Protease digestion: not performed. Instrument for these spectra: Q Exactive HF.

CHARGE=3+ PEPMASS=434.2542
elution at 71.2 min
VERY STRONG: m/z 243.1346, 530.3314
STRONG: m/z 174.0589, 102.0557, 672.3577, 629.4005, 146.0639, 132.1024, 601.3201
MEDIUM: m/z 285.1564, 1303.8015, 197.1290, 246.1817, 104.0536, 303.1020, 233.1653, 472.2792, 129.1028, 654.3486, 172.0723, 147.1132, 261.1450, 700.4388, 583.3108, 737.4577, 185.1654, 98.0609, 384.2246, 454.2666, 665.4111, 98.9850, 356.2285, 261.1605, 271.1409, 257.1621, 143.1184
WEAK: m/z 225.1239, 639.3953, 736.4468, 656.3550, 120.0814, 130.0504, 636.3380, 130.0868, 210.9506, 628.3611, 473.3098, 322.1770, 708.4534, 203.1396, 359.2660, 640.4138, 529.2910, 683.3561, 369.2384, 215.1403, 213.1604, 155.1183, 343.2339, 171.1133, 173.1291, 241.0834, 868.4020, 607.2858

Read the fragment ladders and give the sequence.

The precursor at m/z 434.2542 with charge 3+ has a neutral mass of 1299.741 Da.

Take water plus a proton (19.018) as the start and read the y series from the C-terminus:
y1 147.1132: +128.0954 = K
y2 246.1817: +99.0685 = V
y3 359.2660: +113.0843 = L/I
y4 473.3098: +114.0438 = N
y5 530.3314: +57.0216 = G
y6 629.4005: +99.0691 = V
y7 700.4388: +71.0383 = A
MH+ - last y ion: 600.31 = a gap, not read here

Start at 1.007 (a proton) and follow the b series from the N-terminus:
b? 343.2339: +342.2266 = a gap, not read here
b? 472.2792: +129.0453 = E
b? 601.3201: +129.0409 = E
b? 672.3577: +71.0376 = A

Sequence with mass gaps: [342.2266]EEAVGNLVK. L is written for L/I.

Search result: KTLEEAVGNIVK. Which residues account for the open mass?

Gap 342.2266 -> KTL (342.227)
Peptide mass: 1299.740 Da (calculated).

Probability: 99%
Ion assignments: 530.3314 y5+, 102.0557 E immonium, 672.3577 b6+, 629.4005 y6+, 601.3201 b5+, 285.1564 internal GNI, 246.1817 y2+, 472.2792 b4+, 129.1028 y1-H2O+, 654.3486 b6-H2O+, 147.1132 y1+, 700.4388 y7+, 583.3108 b5-H2O+, 384.2246 internal VGNI, 454.2666 b4-H2O+, 271.1409 internal VGN, 130.0868 y1-NH3+, 473.3098 y4+, 359.2660 y3+, 343.2339 b3+